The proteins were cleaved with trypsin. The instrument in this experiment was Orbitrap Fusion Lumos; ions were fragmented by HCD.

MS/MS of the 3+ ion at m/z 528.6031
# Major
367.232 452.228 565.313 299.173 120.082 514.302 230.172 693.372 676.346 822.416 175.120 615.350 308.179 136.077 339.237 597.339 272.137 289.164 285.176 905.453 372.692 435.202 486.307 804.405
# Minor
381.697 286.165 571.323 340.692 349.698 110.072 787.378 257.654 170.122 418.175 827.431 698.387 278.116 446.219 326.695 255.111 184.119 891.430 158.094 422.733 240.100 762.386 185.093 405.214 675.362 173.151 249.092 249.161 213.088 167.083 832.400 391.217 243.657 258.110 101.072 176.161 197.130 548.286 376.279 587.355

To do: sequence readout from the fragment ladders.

The precursor's neutral mass is 1582.787 Da, given m/z 528.6031 and charge 3+.

y series read C-terminus first; origin at water plus a proton (19.018):
y1 175.120: +156.102 = R
y2 289.164: +114.044 = N
y3 452.228: +163.064 = Y
y4 565.313: +113.085 = L/I
y5 693.372: +128.059 = Q
y6 822.416: +129.044 = E
How far from the last y ion to MH+? 761.38 = a gap, left open

For the b series, read from the N-terminus and start from a proton (1.007):
b1 367.232: +366.225 = H with the terminal +229.16
b2 514.302: +147.070 = F
b3 615.350: +101.048 = T
b4 762.386: +147.036 = M(+15.99)
b5 891.430: +129.044 = E

The matched peptide is (tmt)-HFTM(ox)EQIYNR, calculated mass 1582.777 Da. The ladders do not distinguish L from I.

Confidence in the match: 99%
Labelled peaks: [(367.232, "b1"), (452.228, "y3"), (565.313, "y4"), (299.173, "b3-H2O 2+"), (120.082, "immonium F"), (514.302, "b2"), (230.172, "cleaved tag"), (693.372, "y5"), (676.346, "y5-NH3"), (822.416, "y6"), (175.120, "y1"), (615.350, "b3"), (308.179, "b3 2+"), (136.077, "immonium Y"), (339.237, "a1"), (597.339, "b3-H2O"), (272.137, "y2-NH3"), (289.164, "y2"), (905.453, "y7-CH4SO"), (372.692, "b4-H2O 2+"), (435.202, "y3-NH3"), (486.307, "a2"), (804.405, "y6-H2O"), (381.697, "b4 2+"), (110.072, "immonium H"), (257.654, "b2 2+"), (827.431, "b5-CH4SO"), (698.387, "b4-CH4SO"), (278.116, "internal YN"), (446.219, "b5 2+"), (184.119, "b1 2+"), (891.430, "b5"), (158.094, "y1-NH3"), (240.100, "internal EQ-H2O"), (762.386, "b4"), (405.214, "internal QIY"), (249.092, "internal TM(ox)"), (258.110, "internal EQ"), (101.072, "immonium Q"), (548.286, "y4-NH3"), (587.355, "a3")]